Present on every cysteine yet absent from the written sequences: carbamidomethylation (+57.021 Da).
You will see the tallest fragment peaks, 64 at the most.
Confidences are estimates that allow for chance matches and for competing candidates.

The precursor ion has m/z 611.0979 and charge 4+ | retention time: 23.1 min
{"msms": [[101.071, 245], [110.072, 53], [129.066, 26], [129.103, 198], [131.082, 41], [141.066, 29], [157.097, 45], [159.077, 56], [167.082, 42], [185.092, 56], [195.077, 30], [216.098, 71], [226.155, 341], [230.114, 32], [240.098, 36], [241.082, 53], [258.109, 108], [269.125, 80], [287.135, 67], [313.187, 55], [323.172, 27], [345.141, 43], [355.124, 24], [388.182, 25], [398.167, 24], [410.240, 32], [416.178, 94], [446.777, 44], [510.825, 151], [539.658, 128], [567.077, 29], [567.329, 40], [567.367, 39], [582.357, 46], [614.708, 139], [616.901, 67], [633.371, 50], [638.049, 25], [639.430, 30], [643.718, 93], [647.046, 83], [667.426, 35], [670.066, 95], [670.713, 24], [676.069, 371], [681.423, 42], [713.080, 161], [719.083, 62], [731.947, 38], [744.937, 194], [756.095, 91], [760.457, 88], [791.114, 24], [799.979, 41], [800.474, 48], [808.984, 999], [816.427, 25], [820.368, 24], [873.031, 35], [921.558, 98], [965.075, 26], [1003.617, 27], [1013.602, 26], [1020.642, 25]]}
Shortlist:
1. ASQEPSPKPGTEVIPAAPRKPRK - 99%
Modified residues: none
Precursor mass error: +3.0 ppm
Intensity explained: 78%
Backbone bonds with an ion: 13 of 22
Order not fixed by the main ion series: A1-S2, P15-K23
Ions assigned: 1020.642 y_9; 510.825 y_9²⁺; 567.367 y_10²⁺; 616.901 y_11²⁺; 681.423 y_12²⁺; 731.947 y_13²⁺; 760.457 y_14²⁺; 808.984 y_15²⁺; 539.658 y_15³⁺; 873.031 y_16²⁺; 582.357 y_16³⁺; 921.558 y_17²⁺; 614.708 y_17³⁺; 965.075 y_18²⁺; 643.718 y_18³⁺; 1013.602 y_19²⁺; 676.069 y_19³⁺; 719.083 y_20³⁺; 159.077 b_2; 287.135 b_3; 416.178 b_4; 129.103 y_1-H2O; 1003.617 y_9-NH3; 799.979 y_15-H2O²⁺; 800.474 y_15-NH3²⁺; 141.066 b_2-H2O; 269.125 b_3-H2O; 398.167 b_4-H2O; 131.082 a_2; 388.182 a_4; 157.097 int PS-CO; 167.082 int PS-H2O; 185.092 int PS; 216.098 int SQ; 226.155 int PK; 230.114 int QE-CO; 240.098 int QE-H2O; 258.109 int QE; 313.187 int SPK; 345.141 int SQE; 410.240 int PSPK; 101.071 Imm-Q

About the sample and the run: The sample was sourced from Homo sapiens. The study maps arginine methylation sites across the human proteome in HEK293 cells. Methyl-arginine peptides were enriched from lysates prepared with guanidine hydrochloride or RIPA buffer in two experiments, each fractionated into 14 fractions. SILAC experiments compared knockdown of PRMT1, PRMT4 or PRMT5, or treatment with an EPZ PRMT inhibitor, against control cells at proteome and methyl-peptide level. Recorded for this sample: strain: HEK293; material: cells; fraction: 03. The digest was prepared with trypsin. The data were collected using HCD fragmentation.